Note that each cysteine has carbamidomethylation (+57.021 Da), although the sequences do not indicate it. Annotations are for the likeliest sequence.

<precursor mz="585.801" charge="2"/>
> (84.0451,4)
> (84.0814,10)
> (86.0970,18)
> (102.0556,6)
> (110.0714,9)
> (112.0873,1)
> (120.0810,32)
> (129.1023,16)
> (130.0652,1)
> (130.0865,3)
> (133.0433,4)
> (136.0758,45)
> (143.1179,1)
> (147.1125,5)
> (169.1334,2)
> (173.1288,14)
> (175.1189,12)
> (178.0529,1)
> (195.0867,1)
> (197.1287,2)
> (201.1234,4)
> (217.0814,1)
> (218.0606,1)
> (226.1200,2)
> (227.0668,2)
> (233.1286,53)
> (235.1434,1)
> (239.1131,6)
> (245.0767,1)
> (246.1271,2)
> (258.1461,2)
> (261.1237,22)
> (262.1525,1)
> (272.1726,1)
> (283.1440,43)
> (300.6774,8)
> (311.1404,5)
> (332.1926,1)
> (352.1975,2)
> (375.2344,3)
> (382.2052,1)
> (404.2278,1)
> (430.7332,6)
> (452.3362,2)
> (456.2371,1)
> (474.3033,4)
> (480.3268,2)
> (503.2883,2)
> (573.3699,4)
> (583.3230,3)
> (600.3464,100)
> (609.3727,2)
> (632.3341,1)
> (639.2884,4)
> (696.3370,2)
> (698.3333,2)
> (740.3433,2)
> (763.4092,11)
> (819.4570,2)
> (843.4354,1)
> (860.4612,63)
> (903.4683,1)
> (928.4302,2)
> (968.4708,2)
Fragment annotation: 600.3464 y5, 860.4612 y7, 233.1286 internal YP-CO, 136.0758 immonium Y, 283.1440 a2, 120.0810 immonium F, 261.1237 internal YP, 175.1189 y1, 763.4092 y6, 300.6774 y5 2+, 430.7332 y7 2+, 311.1404 b2, 84.0451 immonium Q-NH3, 583.3230 y5-NH3, 169.1334 internal PV-CO, 503.2883 y4, 197.1287 internal PV, 112.0873 immonium R-NH3, 382.2052 y6 2+, 404.2278 y3, 843.4354 y7-NH3
Matches:
* FYPYPVQTR, 0.99
Mods: none | Elemental formula: C57H79N13O14 | Theoretical neutral mass: 1169.5869 Da | Matched intensity: 73% | Bond coverage: 6 of 8 | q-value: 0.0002 | Source protein: Complement factor B (CFB, P00751) | Residues: 66-74 | Species: Homo sapiens | Order not fixed by the main ion series: F1-Y2, Q7-T8

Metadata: Taxonomy: Homo sapiens. Conditions of this sample: material: depleted plasma; time: baseline; treatment: none (pre-treatment); clinical group: axial spondyloarthritis, non-responder. The peptides result from digestion with trypsin. Spectrometer: Q Exactive HF.